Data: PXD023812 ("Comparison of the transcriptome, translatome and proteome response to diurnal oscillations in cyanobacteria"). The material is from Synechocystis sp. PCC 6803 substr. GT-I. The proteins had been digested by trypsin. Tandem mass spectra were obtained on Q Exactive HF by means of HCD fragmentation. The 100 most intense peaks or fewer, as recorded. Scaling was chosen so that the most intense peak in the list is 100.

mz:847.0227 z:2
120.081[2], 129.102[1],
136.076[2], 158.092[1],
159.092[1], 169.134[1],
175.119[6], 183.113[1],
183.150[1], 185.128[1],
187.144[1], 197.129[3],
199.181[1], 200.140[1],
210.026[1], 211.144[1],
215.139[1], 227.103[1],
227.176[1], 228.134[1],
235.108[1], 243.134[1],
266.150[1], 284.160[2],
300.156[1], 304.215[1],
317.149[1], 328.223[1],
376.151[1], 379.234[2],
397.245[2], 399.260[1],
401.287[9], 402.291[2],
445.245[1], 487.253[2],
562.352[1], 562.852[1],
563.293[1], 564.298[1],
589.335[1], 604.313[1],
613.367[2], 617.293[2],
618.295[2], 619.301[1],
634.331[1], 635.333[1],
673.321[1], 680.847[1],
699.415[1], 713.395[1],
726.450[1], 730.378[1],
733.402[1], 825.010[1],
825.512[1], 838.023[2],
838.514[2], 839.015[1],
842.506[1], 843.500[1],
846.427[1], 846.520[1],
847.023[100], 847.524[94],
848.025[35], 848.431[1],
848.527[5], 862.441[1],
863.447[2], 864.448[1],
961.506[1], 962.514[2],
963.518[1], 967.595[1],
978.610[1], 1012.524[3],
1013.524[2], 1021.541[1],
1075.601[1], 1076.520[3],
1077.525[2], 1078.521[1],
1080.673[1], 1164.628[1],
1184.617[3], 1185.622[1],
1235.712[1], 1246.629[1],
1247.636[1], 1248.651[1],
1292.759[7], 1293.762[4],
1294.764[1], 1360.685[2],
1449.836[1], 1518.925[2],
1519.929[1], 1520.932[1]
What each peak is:
175.119 → y1+ +R
401.287 → y3+ +IL
613.367 → y5+ +PD
726.450 → y6+ +L
562.352 → y9++ +QLR
227.176 → b2+ +IL
328.223 → b3+ +T
967.595 → b8+
1080.673 → b9+ +L
1292.759 → b11+ +PD
1518.925 → b13+ +IL
158.092 → y1-NH3+
978.610 → y8-NH3+
1235.712 → y10-NH3+
1449.836 → y12-NH3+
199.181 → a2+
838.023 → parent-H2O++
838.514 → parent-NH3++
847.023 → parent++
402.291 → y3+ isotope
562.852 → y9++ isotope
839.015 → parent-NH3++ isotope
847.524 → parent++ isotope
848.025 → parent++ 2nd isotope
848.527 → parent++ 3rd isotope
1293.762 → b11+ isotope
1294.764 → b11+ 2nd isotope
1519.929 → b13+ isotope
1520.932 → b13+ 2nd isotope
Best match: ILTLEQLRLPDILR - 0.99
Elemental formula: C77H137N21O21
Calculated monoisotopic mass: 1692.0298 Da
Explained intensity: 77%
Protein match: Twitching mobility protein (pilT, P74349)
Protein's organism: Synechocystis sp.
Observed mass: 1692.031 Da